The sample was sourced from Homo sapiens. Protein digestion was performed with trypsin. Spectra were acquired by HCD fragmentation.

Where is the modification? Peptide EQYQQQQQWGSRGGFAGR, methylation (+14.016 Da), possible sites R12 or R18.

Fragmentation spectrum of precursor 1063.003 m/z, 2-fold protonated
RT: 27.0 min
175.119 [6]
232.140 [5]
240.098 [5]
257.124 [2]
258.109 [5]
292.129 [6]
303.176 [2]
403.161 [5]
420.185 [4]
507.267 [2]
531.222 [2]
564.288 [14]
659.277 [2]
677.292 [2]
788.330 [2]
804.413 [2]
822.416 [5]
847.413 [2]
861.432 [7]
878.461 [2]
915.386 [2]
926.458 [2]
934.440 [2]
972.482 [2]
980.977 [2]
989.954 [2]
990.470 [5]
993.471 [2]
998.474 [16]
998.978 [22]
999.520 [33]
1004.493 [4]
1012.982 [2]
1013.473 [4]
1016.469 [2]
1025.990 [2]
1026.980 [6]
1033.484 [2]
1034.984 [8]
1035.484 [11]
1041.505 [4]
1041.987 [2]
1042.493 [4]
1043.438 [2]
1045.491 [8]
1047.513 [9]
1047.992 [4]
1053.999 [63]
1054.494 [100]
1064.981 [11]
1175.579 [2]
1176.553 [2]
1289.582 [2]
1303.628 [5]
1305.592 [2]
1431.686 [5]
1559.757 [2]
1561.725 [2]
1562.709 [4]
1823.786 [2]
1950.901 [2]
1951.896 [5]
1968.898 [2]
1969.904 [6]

The position is R12, as in EQYQQQQQWGSR[Methyl]GGFAGR. y(1) at 175.119, y(2) at 232.140 and y(6) at 564.288: consistent with R12, not with R18.

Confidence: firm
Assigned peaks:
175.119  y(1)
232.140  y(2)
240.098  b(2)-H2O
257.124  int QQ
258.109  b(2)
292.129  int QY
303.176  y(3)
403.161  b(3)-H2O
420.185  int QYQ
507.267  y(5)
531.222  b(4)-H2O
564.288  y(6)
659.277  b(5)-H2O
677.292  b(5)
788.330  b(6)-NH3
804.413  y(8)-NH3
861.432  y(9)-NH3
878.461  y(9)
915.386  b(7)-H2O
934.440  y(16)++
989.954  y(17)-NH3++
998.474  y(17)++
998.978  y(17)++ isotope
1043.438  b(8)-H2O
1047.513  y(10)-NH3
1053.999  parent-H2O++
1054.494  parent-NH3++
1175.579  y(11)-NH3
1303.628  y(12)-NH3
1431.686  y(13)-NH3
1559.757  y(14)-NH3
1561.725  b(12)
1950.901  b(17)
1951.896  b(17) isotope